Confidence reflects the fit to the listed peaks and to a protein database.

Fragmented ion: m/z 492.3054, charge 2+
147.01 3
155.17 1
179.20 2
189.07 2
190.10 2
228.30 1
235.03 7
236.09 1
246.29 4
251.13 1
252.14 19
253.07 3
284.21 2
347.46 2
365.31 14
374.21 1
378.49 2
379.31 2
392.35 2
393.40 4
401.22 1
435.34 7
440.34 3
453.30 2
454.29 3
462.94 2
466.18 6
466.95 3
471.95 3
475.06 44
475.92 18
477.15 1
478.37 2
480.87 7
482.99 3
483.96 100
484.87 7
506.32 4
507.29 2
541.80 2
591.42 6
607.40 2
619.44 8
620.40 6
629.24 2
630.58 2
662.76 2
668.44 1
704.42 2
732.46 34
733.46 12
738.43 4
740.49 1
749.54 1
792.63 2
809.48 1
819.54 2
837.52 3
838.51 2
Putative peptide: NHILLFVK
Confidence: near certain, 99%
Theoretical neutral mass: 982.5964 Da | Error: -0.1 ppm | Matched intensity: 35% | Neutral mass: 982.596 Da | Residues the ladder does not order: none
Fragment assignments:
m/z 147.01: y1
m/z 235.03: b2-NH3
m/z 246.29: y2
m/z 252.14: b2
m/z 365.31: b3
m/z 393.40: y3
m/z 435.34: y7^2+
m/z 478.37: b4
m/z 506.32: y4
m/z 507.29: y4 isotope
m/z 591.42: b5
m/z 619.44: y5
m/z 732.46: y6
m/z 733.46: y6 isotope
m/z 738.43: b6
m/z 837.52: b7
m/z 838.51: b7 isotope

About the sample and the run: The sample analysed here came from Magallana gigas. Cleavage enzyme: trypsin. The fragment scans are low resolution (about ±0.5 m/z).